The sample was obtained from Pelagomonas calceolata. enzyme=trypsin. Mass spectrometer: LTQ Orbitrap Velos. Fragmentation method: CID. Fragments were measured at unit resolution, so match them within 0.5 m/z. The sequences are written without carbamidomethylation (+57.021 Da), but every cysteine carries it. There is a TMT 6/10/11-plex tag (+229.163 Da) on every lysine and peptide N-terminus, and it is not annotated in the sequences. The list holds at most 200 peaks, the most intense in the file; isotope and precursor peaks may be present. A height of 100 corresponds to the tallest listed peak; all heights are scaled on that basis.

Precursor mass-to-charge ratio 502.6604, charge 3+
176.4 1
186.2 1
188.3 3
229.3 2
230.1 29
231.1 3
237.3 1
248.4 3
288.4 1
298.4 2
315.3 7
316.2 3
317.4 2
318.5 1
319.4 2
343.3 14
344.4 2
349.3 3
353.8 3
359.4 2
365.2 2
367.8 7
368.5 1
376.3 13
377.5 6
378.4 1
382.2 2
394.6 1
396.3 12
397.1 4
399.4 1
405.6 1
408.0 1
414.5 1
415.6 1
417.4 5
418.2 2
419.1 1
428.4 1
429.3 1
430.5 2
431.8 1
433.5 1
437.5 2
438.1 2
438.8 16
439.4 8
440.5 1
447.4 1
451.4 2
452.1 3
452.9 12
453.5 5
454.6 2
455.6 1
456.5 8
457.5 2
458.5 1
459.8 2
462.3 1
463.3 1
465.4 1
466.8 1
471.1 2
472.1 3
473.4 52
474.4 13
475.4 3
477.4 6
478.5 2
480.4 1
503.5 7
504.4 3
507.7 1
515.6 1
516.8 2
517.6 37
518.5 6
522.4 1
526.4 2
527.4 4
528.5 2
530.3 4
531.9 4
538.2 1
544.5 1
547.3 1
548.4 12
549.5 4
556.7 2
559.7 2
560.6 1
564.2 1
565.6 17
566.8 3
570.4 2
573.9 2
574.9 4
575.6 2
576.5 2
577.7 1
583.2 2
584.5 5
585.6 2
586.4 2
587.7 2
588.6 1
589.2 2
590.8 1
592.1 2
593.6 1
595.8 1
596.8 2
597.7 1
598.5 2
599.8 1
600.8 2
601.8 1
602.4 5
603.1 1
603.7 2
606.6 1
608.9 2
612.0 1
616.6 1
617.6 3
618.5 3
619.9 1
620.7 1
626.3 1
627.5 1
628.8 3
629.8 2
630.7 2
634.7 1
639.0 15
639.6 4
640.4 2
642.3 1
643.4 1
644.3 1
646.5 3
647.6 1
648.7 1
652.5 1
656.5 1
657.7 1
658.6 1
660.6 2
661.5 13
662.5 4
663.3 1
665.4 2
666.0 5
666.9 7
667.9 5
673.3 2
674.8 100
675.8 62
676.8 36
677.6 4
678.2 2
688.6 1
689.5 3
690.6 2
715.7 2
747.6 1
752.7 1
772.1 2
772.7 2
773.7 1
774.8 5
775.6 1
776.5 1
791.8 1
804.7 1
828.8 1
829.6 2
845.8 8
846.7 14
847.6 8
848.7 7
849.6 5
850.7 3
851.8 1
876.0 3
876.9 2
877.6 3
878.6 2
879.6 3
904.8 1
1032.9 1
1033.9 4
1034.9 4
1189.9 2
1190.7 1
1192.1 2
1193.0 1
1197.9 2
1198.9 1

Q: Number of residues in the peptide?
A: It has 7 residues.

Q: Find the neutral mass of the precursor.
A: Take the m/z, subtract 1.00728, multiply what remains by 3, and you get 1504.959 Da.

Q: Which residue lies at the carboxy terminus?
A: The residue is lysine (K).

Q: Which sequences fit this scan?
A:
1. FKGLEPK, probability 99%

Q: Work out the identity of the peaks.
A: 376.3: y1 | 396.3: b3++ | 452.9: b4++ | 473.4: y2 | 474.4: y2 isotope | 517.6: b5++ | 565.6: y6++ | 602.4: y3

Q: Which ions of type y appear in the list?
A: y1, y2, y3 and y6.

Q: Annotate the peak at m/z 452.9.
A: The annotation at m/z 452.9 is b4++, which stands for the first 4 residues (FKGL), charge 2+.